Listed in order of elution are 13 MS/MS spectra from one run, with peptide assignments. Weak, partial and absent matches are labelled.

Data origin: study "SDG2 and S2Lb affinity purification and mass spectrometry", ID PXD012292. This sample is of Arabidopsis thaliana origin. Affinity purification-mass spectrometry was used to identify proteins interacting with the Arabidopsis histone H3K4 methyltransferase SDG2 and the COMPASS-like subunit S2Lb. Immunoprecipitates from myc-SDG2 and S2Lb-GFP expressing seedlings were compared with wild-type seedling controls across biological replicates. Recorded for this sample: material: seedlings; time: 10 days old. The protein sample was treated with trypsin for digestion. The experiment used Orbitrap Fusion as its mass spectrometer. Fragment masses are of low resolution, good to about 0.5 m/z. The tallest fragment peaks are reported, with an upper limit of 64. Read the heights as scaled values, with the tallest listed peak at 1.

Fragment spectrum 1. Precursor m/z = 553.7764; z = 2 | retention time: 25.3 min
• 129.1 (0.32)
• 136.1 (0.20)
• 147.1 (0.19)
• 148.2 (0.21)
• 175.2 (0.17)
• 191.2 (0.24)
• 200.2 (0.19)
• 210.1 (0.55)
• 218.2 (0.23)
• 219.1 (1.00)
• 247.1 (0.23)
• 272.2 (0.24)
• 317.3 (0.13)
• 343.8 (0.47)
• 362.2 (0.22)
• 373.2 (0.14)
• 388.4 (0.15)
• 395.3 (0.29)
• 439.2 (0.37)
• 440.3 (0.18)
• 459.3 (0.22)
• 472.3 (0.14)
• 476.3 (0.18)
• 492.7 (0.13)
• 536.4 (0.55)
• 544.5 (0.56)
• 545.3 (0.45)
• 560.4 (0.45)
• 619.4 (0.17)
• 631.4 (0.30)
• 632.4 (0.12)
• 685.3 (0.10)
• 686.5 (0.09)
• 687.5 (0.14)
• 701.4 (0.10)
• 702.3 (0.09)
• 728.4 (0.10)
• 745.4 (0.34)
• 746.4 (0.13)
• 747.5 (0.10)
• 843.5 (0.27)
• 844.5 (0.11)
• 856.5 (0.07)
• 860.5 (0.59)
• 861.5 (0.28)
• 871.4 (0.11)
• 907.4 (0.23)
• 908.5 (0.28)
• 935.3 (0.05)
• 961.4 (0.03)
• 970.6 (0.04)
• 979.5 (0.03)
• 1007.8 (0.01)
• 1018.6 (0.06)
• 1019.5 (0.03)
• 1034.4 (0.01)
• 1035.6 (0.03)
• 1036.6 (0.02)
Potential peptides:
- AQC(cam)QFVTPR (0.90)
Residues the ladder does not order: C3-Q4
Fragment ions: 175.2: y1, 200.2: b2, 272.2: y2, 373.2: y3, 472.3: y4, 544.5: p-H2O 2+, 619.4: y5, 907.4: y7, 1018.6: y8-NH3, 1019.5: y8-NH3 13C, 1035.6: y8, 1036.6: y8 13C

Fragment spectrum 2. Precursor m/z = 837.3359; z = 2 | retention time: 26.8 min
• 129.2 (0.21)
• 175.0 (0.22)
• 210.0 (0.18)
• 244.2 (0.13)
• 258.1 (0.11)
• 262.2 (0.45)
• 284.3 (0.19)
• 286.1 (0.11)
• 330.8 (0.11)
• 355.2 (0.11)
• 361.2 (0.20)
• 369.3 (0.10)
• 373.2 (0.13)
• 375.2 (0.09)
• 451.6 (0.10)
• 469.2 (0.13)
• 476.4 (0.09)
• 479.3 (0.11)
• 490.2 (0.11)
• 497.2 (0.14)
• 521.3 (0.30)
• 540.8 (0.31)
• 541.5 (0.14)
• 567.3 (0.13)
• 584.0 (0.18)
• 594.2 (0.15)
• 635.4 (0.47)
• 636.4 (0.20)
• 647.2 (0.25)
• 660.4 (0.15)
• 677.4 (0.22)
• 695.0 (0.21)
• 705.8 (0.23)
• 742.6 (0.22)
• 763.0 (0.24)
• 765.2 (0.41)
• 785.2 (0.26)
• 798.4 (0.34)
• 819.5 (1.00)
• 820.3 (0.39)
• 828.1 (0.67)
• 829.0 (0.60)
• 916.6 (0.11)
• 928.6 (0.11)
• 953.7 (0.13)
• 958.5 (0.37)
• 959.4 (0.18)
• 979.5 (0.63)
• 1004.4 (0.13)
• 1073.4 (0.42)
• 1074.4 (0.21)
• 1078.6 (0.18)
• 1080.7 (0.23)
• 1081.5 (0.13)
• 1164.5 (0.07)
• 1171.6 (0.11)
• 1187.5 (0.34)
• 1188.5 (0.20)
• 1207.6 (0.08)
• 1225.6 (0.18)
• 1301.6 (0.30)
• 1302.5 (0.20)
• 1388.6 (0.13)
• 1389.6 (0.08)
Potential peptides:
- GDLSNNDC(cam)YNC(cam)VSR (0.99)
Residues the ladder does not order: G1-L3
Fragment ions: 175.0: y1, 244.2: y2-H2O, 258.1: a3, 262.2: y2, 286.1: b3, 355.2: b4-H2O, 361.2: y3, 373.2: b4, 469.2: b5-H2O, 521.3: y4, 594.2: y9 2+, 635.4: y5, 636.4: y5 13C, 695.0: y11 2+, 798.4: y6, 828.1: p-H2O 2+, 958.5: y7, 959.4: y7 13C, 1073.4: y8, 1074.4: y8 13C, 1187.5: y9, 1188.5: y9 13C, 1301.6: y10, 1302.5: y10 13C, 1388.6: y11, 1389.6: y11 13C

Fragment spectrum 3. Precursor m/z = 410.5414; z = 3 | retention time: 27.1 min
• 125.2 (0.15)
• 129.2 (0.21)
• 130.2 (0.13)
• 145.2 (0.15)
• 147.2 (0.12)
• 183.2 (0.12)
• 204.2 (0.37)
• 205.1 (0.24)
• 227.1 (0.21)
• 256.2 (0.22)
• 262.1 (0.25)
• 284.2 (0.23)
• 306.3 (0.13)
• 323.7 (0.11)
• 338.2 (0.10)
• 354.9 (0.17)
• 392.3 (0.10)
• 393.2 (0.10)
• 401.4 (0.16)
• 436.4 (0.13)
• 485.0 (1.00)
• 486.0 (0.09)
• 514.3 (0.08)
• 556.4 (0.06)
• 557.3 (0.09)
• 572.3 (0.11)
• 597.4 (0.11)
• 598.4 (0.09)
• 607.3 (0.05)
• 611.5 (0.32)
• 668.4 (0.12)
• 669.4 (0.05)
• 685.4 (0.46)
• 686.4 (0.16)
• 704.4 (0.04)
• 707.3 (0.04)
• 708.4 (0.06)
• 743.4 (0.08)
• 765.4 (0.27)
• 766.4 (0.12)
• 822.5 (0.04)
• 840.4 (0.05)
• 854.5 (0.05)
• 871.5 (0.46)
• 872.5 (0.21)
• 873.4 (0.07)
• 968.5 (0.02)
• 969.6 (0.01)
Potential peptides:
- TC(cam)PWLRPDGK (0.90)
Residues the ladder does not order: T1-C2, R6-D8
Fragment ions: 129.2: y1-H2O, 147.2: y1, 204.2: y2, 262.1: b2, 323.7: y8 3+, 436.4: y7 2+, 485.0: y8 2+, 572.3: y5, 668.4: y6-NH3, 669.4: y6-NH3 13C, 685.4: y6, 686.4: y6 13C, 854.5: y7-NH3, 871.5: y7, 872.5: y7 13C, 968.5: y8, 969.6: y8 13C

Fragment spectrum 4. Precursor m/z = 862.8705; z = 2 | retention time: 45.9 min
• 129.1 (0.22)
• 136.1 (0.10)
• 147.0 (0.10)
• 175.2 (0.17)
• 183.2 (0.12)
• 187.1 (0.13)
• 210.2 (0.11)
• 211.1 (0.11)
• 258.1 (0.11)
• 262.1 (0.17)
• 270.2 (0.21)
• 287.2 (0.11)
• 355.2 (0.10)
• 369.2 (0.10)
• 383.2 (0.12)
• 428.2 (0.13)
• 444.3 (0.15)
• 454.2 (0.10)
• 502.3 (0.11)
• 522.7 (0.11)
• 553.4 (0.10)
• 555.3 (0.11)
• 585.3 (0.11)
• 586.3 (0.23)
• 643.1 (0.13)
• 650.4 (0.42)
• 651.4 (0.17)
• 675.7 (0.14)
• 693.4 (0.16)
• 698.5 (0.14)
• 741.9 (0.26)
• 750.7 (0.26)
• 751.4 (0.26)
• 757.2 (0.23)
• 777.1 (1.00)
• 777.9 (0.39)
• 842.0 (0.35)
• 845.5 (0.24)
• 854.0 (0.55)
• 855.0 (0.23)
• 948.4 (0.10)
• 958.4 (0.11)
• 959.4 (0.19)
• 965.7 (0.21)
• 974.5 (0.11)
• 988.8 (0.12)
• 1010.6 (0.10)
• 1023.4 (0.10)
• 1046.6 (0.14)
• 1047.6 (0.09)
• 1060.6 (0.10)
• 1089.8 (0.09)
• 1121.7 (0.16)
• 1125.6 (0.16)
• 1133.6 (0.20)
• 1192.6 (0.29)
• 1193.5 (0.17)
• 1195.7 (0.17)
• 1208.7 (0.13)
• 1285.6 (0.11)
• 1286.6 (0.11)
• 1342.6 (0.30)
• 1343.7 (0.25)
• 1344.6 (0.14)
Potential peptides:
- GDPLGC(cam)C(cam)DVTPAGYSR (0.99)
Residues the ladder does not order: G1-D2, C7-V9, A12-Y14
Fragment ions: 136.1: Imm-Y, 175.2: y1, 262.1: y2, 270.2: b3, 355.2: a4, 383.2: b4, 553.4: y5, 650.4: y6, 651.4: y6 13C, 751.4: y7, 777.1: y14 2+, 854.0: p-H2O 2+, 974.5: b9, 1125.6: y10, 1285.6: y11, 1286.6: y11 13C, 1342.6: y12, 1343.7: y12 13C

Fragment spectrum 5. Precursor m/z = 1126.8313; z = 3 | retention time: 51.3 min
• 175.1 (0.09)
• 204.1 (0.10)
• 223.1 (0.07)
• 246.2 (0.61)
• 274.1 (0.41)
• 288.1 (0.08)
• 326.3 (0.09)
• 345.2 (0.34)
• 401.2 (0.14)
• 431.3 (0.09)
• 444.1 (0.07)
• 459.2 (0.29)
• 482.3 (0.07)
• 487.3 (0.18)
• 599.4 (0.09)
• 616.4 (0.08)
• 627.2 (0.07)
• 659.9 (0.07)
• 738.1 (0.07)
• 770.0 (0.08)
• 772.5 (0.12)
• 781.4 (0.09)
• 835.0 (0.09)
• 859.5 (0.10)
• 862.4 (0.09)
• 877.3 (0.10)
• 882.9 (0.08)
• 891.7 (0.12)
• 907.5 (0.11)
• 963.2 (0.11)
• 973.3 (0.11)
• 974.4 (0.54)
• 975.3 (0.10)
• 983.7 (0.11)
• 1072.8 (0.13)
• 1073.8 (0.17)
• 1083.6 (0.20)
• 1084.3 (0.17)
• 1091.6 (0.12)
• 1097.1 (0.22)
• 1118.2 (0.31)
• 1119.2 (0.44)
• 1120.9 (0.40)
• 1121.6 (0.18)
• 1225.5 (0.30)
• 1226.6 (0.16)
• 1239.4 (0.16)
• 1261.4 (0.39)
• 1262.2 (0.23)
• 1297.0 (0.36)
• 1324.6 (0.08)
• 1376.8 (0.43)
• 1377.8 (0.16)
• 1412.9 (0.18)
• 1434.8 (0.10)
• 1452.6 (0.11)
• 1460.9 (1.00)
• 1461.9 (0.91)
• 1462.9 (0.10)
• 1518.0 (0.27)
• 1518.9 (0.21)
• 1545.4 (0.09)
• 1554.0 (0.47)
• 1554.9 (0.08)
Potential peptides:
- C(cam)IANPAC(cam)AANVAC(cam)LQTC(cam)NNRPDETEC(cam)QIK (0.90)
Residues the ladder does not order: P5-A6, N10-V11, C13-Q15, T16-D22, E23-K29
Fragment ions: 246.2: a2, 274.1: b2, 345.2: b3, 431.3: a4, 459.2: b4, 599.4: a6, 627.2: b6, 882.9: y14 2+, 907.5: y7, 974.4: y25 3+, 1073.8: y28 3+, 1083.6: y17 2+, 1119.2: y18 2+, 1120.9: p-H2O 3+, 1225.5: y20 2+, 1261.4: y21 2+, 1297.0: y22 2+, 1376.8: y23 2+, 1460.9: y25 2+, 1518.0: y26 2+

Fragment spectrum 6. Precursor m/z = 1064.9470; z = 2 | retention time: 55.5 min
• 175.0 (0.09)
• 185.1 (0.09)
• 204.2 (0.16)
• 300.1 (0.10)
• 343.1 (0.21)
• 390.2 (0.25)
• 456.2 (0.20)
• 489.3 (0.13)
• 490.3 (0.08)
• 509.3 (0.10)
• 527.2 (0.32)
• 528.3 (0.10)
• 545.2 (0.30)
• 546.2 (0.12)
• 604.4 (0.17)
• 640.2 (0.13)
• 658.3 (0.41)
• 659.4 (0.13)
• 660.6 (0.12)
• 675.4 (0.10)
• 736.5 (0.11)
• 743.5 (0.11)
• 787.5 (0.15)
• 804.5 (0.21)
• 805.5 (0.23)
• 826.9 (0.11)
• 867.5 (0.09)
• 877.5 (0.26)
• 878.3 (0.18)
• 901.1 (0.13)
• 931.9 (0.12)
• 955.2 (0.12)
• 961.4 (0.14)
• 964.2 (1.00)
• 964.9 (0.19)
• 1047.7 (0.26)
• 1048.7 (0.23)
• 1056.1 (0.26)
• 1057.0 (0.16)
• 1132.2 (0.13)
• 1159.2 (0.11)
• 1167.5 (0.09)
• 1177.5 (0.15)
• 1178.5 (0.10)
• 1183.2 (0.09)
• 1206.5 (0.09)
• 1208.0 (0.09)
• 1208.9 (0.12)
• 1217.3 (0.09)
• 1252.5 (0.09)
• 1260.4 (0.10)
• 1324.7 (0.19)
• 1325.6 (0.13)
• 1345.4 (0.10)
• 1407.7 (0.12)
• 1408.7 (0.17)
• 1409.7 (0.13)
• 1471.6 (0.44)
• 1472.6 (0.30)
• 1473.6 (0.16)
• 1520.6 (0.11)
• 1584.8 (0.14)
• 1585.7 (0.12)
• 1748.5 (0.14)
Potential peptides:
- SDPSSAIFM(ox)EDEEADVNEK (0.99)
Residues the ladder does not order: S1-D2, S4-A6, E10-E12, N17-K19
Fragment ions: 175.0: a2, 185.1: b2-H2O, 300.1: b3, 390.2: y3, 456.2: b5-H2O, 489.3: y4, 527.2: b6-H2O, 528.3: b6-H2O 13C, 545.2: b6, 546.2: b6 13C, 604.4: y5, 640.2: b7-H2O, 658.3: b7, 659.4: b7 13C, 675.4: y6, 736.5: y12 2+, 787.5: b8-H2O or y7-NH3, 804.5: y7, 805.5: b8, 964.2: y17 2+, 1056.1: p-H2O 2+, 1177.5: y10, 1324.7: y11, 1471.6: y12, 1472.6: y12 13C, 1584.8: y13, 1585.7: y13 13C

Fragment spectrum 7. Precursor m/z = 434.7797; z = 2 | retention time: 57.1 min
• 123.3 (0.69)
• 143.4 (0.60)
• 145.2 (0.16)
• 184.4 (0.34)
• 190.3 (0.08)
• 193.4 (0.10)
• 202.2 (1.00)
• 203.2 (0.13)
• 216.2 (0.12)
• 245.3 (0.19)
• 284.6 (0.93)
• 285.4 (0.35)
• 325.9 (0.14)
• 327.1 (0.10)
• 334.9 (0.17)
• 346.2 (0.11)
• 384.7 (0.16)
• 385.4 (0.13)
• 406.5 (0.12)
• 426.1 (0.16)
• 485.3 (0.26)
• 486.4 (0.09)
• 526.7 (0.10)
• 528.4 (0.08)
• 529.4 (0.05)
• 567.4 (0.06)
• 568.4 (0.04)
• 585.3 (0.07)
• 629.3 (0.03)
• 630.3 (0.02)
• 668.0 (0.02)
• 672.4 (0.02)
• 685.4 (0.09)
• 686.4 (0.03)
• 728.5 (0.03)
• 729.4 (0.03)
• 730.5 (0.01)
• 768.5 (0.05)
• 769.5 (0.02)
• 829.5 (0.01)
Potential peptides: no confident match

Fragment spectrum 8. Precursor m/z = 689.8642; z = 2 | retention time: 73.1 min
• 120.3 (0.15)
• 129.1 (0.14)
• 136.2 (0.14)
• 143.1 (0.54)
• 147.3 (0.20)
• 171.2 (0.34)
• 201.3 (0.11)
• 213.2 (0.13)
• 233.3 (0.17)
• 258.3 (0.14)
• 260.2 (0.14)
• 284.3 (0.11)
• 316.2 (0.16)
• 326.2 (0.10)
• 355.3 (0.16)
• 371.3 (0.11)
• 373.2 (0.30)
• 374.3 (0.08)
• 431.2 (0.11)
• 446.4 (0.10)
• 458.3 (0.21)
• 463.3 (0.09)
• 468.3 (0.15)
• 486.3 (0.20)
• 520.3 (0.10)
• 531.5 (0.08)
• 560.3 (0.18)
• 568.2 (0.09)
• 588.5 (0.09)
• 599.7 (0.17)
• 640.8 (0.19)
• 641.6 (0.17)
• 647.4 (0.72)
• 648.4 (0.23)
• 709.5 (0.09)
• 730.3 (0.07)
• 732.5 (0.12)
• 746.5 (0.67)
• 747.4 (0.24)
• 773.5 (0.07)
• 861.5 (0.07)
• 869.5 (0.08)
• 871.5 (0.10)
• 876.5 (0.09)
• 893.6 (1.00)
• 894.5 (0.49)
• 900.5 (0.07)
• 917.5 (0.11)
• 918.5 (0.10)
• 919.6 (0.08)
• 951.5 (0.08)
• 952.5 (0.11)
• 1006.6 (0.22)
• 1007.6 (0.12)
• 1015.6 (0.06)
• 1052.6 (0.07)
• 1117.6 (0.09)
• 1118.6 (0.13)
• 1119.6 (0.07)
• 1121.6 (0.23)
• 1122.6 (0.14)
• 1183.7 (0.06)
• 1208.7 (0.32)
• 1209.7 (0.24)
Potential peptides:
- GLSDLFVSNGELK (0.99)
Residues the ladder does not order: G1-L2, G10-E11
Fragment ions: 120.3: Imm-F, 129.1: y1-H2O, 143.1: a2, 147.3: y1, 171.2: b2, 258.3: b3, 260.2: y2, 371.3: y3-H2O, 373.2: b4, 374.3: b4 13C, 446.4: y4, 458.3: a5, 468.3: b5-H2O, 486.3: b5, 560.3: y5, 647.4: y6, 648.4: y6 13C, 732.5: b7, 746.5: y7, 747.4: y7 13C, 876.5: y8-NH3, 893.6: y8, 894.5: y8 13C, 1006.6: y9, 1007.6: y9 13C, 1119.6: b11, 1121.6: y10, 1122.6: y10 13C, 1208.7: y11, 1209.7: y11 13C

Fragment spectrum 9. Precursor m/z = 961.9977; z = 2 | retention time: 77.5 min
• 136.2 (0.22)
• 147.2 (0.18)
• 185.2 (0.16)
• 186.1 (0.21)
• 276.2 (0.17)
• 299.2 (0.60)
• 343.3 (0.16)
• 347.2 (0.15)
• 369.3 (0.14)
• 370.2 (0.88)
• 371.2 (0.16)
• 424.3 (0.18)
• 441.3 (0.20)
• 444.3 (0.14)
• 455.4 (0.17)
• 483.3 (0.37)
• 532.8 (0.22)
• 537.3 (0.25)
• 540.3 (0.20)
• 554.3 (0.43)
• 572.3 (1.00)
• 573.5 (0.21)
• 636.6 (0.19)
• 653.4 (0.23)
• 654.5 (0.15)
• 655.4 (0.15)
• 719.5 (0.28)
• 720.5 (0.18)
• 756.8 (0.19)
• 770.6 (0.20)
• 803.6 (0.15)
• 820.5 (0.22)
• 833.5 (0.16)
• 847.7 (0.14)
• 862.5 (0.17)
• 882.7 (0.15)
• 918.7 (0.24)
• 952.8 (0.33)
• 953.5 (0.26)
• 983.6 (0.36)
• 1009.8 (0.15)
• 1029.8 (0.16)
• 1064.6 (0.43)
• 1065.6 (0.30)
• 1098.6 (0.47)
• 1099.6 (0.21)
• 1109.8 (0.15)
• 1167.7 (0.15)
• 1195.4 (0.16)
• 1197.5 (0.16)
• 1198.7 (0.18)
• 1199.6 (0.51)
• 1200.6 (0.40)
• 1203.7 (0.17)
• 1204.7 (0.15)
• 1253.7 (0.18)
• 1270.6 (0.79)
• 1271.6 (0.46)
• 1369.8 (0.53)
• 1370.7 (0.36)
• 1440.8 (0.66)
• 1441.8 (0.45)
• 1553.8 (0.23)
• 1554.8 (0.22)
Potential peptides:
- NALAIAVATDYTFPQAEK (0.99)
Source protein: Large ribosomal subunit protein uL10x (RPP0C, P57691) | Position in protein: 249-266 | Residues the ladder does not order: N1-A2, P14-Q15
Fragment ions: 136.2: Imm-Y, 147.2: y1, 186.1: b2, 276.2: y2, 299.2: b3, 347.2: y3, 370.2: b4, 371.2: b4 13C, 455.4: a5, 483.3: b5, 537.3: b6-NH3, 554.3: b6, 572.3: y5, 573.5: y5 13C, 653.4: b7, 719.5: y6, 820.5: y7, 952.8: p-H2O 2+, 983.6: y8, 1098.6: y9, 1099.6: y9 13C, 1199.6: y10, 1200.6: y10 13C, 1204.7: b12, 1270.6: y11, 1271.6: y11 13C, 1369.8: y12, 1370.7: y12 13C, 1440.8: y13, 1441.8: y13 13C, 1553.8: y14, 1554.8: y14 13C

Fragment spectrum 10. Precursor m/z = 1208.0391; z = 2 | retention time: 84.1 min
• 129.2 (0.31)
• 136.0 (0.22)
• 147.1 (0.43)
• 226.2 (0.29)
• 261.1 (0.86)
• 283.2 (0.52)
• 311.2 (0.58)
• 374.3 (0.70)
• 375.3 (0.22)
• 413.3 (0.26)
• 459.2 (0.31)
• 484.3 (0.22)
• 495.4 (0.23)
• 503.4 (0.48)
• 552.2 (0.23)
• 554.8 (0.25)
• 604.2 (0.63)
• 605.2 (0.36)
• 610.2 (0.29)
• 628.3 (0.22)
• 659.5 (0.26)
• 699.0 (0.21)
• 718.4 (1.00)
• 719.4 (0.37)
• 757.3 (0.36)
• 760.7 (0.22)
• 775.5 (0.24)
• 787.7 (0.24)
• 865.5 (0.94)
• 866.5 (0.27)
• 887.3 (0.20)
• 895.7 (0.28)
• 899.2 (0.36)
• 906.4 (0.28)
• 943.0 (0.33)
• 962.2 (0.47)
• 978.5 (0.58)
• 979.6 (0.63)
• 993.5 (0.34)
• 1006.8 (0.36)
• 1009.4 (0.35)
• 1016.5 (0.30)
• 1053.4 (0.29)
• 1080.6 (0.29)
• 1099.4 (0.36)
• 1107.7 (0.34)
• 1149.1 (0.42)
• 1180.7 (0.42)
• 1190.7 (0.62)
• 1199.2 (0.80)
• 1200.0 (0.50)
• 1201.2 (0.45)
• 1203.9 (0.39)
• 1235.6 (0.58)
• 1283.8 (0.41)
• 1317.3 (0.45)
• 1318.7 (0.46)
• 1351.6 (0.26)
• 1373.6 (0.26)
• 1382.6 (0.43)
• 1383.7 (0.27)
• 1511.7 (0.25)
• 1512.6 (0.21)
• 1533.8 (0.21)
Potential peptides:
- FYTTDFEEM(ox)EQLFNTEINK (0.99)
Source protein: Magnesium-protoporphyrin IX monomethyl ester [oxidative] cyclase, chloroplastic (CRD1, Q9M591) | Position in protein: 70-88 | Residues the ladder does not order: F1-Y2, T3-D5, E10-Q11
Fragment ions: 129.2: y1-H2O, 136.0: Imm-Y, 147.1: y1, 261.1: y2, 283.2: a2, 311.2: b2, 374.3: y3, 375.3: y3 13C, 495.4: b4-H2O, 503.4: y4, 604.2: y5, 610.2: b5-H2O, 628.3: b5, 718.4: y6, 719.4: y6 13C, 757.3: b6-H2O, 775.5: b6, 865.5: y7, 866.5: y7 13C, 887.3: b7-NH3, 978.5: y8, 1053.4: y17 2+, 1199.2: p-H2O 2+, 1235.6: y10, 1382.6: y11, 1383.7: y11 13C, 1511.7: y12, 1512.6: y12 13C

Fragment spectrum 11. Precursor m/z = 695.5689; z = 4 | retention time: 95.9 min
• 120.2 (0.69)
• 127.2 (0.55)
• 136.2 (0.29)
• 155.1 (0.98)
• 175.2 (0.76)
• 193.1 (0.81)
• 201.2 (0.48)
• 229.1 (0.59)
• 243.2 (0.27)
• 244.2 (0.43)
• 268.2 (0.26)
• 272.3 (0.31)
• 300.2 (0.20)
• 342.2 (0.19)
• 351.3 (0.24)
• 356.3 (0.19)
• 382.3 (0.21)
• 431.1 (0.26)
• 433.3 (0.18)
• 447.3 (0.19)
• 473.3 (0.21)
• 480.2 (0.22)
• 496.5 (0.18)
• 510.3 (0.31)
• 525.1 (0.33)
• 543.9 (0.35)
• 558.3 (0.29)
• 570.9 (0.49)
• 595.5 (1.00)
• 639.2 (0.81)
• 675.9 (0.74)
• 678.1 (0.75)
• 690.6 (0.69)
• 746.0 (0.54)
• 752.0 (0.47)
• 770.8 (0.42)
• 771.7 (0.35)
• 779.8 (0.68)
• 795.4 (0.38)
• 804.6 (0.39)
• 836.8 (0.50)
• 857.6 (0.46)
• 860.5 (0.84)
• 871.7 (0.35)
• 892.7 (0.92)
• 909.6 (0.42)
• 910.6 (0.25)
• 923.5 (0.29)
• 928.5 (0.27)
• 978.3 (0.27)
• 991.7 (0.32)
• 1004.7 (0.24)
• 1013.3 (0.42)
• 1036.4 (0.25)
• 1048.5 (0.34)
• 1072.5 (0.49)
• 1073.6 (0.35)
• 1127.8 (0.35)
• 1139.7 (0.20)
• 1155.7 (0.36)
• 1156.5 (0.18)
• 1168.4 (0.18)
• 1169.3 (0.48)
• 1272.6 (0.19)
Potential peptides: none found

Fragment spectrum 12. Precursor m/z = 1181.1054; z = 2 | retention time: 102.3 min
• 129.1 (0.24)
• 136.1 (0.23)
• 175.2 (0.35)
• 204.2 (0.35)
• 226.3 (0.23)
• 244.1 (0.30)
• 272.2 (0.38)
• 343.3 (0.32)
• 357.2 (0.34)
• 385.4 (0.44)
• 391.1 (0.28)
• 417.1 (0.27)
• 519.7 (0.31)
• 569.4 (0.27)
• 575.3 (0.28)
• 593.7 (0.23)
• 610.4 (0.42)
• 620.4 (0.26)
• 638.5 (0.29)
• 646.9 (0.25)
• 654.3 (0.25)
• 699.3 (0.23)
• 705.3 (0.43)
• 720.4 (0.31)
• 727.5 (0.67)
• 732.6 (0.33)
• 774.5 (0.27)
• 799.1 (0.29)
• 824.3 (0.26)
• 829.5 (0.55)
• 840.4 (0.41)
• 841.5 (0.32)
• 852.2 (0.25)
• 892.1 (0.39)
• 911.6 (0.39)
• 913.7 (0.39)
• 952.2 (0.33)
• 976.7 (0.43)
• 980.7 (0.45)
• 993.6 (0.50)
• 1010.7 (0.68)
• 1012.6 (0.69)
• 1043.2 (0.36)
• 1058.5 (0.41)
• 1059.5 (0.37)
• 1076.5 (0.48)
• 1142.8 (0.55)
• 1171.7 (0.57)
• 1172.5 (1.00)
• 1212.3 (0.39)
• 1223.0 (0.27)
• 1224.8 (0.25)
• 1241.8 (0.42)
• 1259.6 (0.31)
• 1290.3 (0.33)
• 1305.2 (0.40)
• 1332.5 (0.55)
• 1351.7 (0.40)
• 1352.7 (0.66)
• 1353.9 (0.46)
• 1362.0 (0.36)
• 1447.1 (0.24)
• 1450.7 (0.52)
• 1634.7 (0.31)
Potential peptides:
- AAELKDVLAVMEDFSPEQLGAK (0.90)
Residues the ladder does not order: A1-E3, K5-V7, M11-D13, S15-K22
Fragment ions: 129.1: y1-H2O, 244.1: a3, 272.2: b3, 385.4: b4, 610.4: b6-H2O, 727.5: b7, 829.5: y8, 840.4: b8, 911.6: b9, 976.7: y9, 993.6: b10-NH3, 1010.7: b10, 1172.5: p-H2O 2+, 1351.7: y12, 1450.7: y13, 1634.7: y15

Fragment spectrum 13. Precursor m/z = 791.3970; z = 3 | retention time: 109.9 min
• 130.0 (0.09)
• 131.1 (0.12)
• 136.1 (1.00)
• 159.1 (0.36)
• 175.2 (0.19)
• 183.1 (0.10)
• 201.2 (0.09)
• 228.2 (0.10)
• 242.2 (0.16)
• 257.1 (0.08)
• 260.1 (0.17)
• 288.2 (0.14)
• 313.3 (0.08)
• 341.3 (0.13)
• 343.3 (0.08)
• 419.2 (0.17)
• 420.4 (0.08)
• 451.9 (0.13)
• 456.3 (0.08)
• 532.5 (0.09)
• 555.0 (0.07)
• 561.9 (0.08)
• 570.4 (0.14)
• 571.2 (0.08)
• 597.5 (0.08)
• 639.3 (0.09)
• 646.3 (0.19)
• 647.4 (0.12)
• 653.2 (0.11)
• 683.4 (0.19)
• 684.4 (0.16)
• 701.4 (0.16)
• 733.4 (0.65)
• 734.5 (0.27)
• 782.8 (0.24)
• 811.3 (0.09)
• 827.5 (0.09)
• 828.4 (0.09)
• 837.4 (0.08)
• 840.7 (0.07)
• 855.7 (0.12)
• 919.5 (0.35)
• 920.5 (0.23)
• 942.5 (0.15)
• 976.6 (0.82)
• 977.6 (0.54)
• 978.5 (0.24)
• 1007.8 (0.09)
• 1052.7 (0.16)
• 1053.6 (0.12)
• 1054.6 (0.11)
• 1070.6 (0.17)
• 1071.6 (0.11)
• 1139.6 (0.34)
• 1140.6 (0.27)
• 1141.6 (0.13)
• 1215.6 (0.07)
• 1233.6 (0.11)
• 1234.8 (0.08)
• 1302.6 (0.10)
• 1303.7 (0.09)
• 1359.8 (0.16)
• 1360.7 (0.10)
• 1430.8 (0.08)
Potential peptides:
- SATVDNLIQAGYYGWSNLMLR (0.99)
Source protein: (thale cress) hypothetical protein (AXX17_At1g03340, A0A178WEF3) | Position in protein: 193-213 | Residues the ladder does not order: S1-T3, D5-L7, I8-Q9
Fragment ions: 131.1: a2, 136.1: Imm-Y, 175.2: y1, 242.2: b3-H2O, 260.1: b3, 288.2: y2, 341.3: b4-H2O, 419.2: y3, 532.5: y4, 570.4: y9 2+ or b6-H2O, 646.3: y5, 683.4: b7-H2O, 701.4: b7, 733.4: y6, 734.5: y6 13C, 827.5: y14-H2O 2+, 919.5: y7, 920.5: y7 13C, 942.5: b9, 976.6: y8, 1007.8: y17 2+, 1070.6: b11, 1071.6: b11 13C, 1139.6: y9, 1140.6: y9 13C, 1215.6: b12-H2O, 1233.6: b12, 1234.8: b12 13C, 1302.6: y10, 1303.7: y10 13C, 1359.8: y11, 1360.7: y11 13C, 1430.8: y12